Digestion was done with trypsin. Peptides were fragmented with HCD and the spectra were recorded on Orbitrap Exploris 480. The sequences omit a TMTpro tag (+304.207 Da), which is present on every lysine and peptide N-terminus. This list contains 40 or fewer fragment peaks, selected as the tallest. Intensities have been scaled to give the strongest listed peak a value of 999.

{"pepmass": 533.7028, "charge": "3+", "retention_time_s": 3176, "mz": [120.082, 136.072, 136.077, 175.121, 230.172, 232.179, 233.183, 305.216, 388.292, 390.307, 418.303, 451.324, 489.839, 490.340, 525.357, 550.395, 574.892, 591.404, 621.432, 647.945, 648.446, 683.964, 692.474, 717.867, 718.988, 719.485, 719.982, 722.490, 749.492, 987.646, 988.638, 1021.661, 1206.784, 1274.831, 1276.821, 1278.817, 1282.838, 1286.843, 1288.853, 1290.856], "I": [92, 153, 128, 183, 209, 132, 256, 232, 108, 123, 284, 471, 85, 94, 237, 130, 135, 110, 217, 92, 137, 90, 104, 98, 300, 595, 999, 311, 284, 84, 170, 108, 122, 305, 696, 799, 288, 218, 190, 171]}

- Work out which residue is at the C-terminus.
  K, that is, lysine.

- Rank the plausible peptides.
  LKGAAVK 99%

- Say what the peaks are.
  305.216 (intact tag) | 390.307 (a1) | 418.303 (b1) | 451.324 (y1) | 489.839 (b4^2+) | 490.340 (b4^2+ isotope) | 525.357 (b5^2+) | 550.395 (y2) | 574.892 (b6^2+) | 591.404 (y6^2+) | 621.432 (y3) | 692.474 (y4) | 749.492 (y5)